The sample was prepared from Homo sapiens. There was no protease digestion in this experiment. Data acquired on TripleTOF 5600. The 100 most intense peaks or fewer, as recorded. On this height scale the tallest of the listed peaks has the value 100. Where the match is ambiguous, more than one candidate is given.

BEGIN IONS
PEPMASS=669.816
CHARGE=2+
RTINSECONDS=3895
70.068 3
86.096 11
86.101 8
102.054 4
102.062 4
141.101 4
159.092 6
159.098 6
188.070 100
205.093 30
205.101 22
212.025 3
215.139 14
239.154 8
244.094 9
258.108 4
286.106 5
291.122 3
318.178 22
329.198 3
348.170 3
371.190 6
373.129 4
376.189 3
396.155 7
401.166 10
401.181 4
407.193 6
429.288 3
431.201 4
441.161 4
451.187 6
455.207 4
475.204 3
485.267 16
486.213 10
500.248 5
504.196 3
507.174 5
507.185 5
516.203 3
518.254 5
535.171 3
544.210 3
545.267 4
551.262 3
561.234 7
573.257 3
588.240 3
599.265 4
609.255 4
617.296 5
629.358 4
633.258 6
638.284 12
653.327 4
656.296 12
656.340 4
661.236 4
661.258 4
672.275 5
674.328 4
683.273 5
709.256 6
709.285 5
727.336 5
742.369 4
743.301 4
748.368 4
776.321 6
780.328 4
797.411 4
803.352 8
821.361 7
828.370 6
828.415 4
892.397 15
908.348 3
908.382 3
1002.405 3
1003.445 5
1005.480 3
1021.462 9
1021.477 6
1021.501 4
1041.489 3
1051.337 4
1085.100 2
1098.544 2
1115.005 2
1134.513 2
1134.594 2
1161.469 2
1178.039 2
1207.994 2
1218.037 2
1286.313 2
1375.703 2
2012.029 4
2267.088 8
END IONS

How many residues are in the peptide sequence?
11 amino acid residues.

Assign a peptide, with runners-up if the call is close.
LEQDSTFAELW
Assignment confidence: 99%

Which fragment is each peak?
205.10: y1, 318.18: y2, 518.25: y4, 371.19: b3, 486.21: b4, 573.26: b5, 821.36: b7, 892.40: b8, 1021.46: b9, 1134.51: b10, 500.25: y4-H2O, 748.37: y6-H2O, 656.30: b6-H2O, 803.35: b7-H2O, 1003.45: b9-H2O, 215.14: a2, 86.10: Imm-L/I, 102.05: Imm-E, 159.09: Imm-W

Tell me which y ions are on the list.
y1, y2 and y4.